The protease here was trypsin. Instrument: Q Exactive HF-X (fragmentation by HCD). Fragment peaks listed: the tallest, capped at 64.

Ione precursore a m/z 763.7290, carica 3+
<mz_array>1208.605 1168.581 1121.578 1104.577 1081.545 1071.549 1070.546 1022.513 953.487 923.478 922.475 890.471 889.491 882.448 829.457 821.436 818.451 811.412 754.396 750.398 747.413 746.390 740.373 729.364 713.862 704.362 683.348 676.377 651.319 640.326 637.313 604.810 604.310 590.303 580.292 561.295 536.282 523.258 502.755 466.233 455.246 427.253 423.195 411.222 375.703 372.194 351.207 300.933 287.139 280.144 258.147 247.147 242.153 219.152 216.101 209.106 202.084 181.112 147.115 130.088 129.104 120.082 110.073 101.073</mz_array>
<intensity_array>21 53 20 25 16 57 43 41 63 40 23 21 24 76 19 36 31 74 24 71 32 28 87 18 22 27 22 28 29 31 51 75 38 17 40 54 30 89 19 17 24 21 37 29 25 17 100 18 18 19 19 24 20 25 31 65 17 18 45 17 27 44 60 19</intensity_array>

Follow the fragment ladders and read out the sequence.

A neutral mass of 2288.165 Da follows from the precursor at m/z 763.7290 with charge 3+.

y ladder, starting at 19.018 for water plus a proton, read from the C-terminus:
y1 147.115: +128.097 = K
y3 423.195: +276.080 = a gap, perhaps E + M(+15.99)
y4 536.282: +113.087 = L/I
y5 683.348: +147.066 = F
y6 740.373: +57.025 = G
y7 811.412: +71.039 = A
y8 882.448: +71.036 = A
y9 953.487: +71.039 = A
y10 1081.545: +128.058 = Q
y11 1168.581: +87.036 = S
Taking the last y ion from MH+ leaves 1120.59 = unidentified residues

b ladder, read from the N-terminal end, beginning with a proton (1.007):
b2 209.106: +208.099 = a gap, perhaps A + H
b3 280.144: +71.038 = A
b? 580.292: +300.148 = unidentified residues
b? 637.313: +57.021 = G
b? 750.398: +113.085 = L/I
b? 821.436: +71.038 = A
b? 1022.513: +201.077 = a gap, perhaps N + S
b? 1121.578: +99.065 = V
b? 1208.605: +87.027 = S

That gives [208.099 Da]A[300.148 Da]GLA[201.077 Da]VSQAAAGFL[276.080 Da]K; these steps do not settle the rest. Leu and Ile weigh the same, so both are written L.

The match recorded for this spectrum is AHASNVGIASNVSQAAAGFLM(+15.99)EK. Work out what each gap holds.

The gap of 208.099 is AH, calculated 208.096.
The gap of 300.148 is SNV, calculated 300.143.
The gap of 201.077 is SN, calculated 201.075.
The gap of 276.080 is M(+15.99)E, calculated 276.078.
The whole peptide comes to 2288.122 Da, against 2288.165 measured.

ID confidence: strong
Ion assignments: immonium Q 101.073 | immonium H 110.073 | immonium F 120.082 | y1-H2O 129.104 | y1-NH3 130.088 | y1 147.115 | a2 181.112 | internal SN 202.084 | b2 209.106 | internal SQ 216.101 | internal GIA 242.153 | y2-H2O 258.147 | b3 280.144 | internal SQA 287.139 | internal ASNV 372.194 | b8++ 375.703 | b9++ 411.222 | y3 423.195 | b11-H2O++ 502.755 | y4 536.282 | b12++ 561.295 | b6 580.292 | b13++ 604.810 | b7 637.313 | y6-CH4SO 676.377 | y5 683.348 | b15++ 704.362 | y6 740.373 | y7-CH4SO 747.413 | b8 750.398 | y7 811.412 | y8-CH4SO 818.451 | b9 821.436 | y8 882.448 | y9-CH4SO 889.491 | y9 953.487 | b11 1022.513 | y10 1081.545 | y11-CH4SO 1104.577 | b12 1121.578 | y11 1168.581 | b13 1208.605